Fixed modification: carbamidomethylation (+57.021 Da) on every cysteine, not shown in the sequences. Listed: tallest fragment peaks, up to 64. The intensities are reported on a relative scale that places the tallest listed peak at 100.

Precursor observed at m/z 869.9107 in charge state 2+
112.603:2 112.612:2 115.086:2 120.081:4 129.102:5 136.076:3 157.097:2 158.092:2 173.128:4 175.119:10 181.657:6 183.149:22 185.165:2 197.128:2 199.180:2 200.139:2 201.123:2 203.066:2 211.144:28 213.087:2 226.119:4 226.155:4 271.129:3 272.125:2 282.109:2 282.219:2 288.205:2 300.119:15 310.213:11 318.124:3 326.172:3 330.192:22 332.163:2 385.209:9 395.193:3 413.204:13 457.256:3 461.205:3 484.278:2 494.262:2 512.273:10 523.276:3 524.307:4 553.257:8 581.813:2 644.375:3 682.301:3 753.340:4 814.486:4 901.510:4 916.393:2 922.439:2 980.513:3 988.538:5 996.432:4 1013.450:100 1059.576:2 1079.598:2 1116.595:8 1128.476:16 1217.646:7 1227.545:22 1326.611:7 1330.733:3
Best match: SDPLVVDPYAEAFCR (confidence 99%)
Modifications: only the fixed ones
Molecular formula: C77H115N19O25S
Theoretical neutral mass: 1737.8032 Da
Share of listed intensity explained: 73%
From protein: Putative S-adenosyl-L-methionine-dependent methyltransferase Rv0281 (Rv0281, P9WFI9)
Position in protein: 32-46
Taxon: Mycobacterium tuberculosis
Precursor neutral mass: 1737.807 Da
Stretches of unproven order: S1-D2, A12-C14
Fragment matches: y1 175.12; y4 553.26; y5 682.30; y6 753.34; y7 916.39; y8 1013.45; y9 1128.48; y10 1227.55; y11 1326.61; b2 203.07; b3 300.12; b4 413.20; b5 512.27; y1-NH3 158.09; y2-NH3 318.12; y8-NH3 996.43; b3-H2O 282.11; b4-H2O 395.19; b5-H2O 494.26; a3 272.13; a4 385.21; a5 484.28; internal PL-CO 183.15; internal PL 211.14; internal DP 213.09; internal PLV 310.21; internal DPL 326.17; internal PYA 332.16; internal PYAE 461.21; internal PLVVD 524.31; imm(F) 120.08; imm(Y) 136.08

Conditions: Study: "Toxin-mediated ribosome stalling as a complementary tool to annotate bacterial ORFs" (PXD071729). Derived from Mycobacterium tuberculosis H37Rv. Proteolytic enzyme: trypsin. Analysis was carried out on Orbitrap Eclipse.